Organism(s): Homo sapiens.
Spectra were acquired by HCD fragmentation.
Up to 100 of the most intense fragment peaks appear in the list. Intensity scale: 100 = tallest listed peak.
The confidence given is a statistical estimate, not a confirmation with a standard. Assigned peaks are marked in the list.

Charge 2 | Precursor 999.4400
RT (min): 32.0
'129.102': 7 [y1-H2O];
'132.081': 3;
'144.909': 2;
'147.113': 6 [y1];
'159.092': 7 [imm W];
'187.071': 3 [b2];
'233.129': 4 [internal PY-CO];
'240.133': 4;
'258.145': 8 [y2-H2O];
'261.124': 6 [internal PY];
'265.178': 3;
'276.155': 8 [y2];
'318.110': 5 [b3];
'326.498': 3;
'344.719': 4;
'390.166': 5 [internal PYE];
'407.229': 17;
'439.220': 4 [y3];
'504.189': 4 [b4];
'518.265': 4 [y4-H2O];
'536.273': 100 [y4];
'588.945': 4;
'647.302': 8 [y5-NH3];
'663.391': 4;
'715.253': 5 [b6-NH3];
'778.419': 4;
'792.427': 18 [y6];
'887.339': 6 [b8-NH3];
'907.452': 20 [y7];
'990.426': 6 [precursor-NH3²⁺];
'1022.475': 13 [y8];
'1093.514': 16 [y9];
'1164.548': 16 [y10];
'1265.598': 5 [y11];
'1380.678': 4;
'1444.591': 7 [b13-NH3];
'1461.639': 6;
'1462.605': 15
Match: GEMWNNTAADDKQPYEK at M+1 (90%)
Modified residues: none
Calculated mass: 1995.8633 Da
Species: Homo sapiens
Residues whose order the peaks leave open: G1-E2, K12-Q13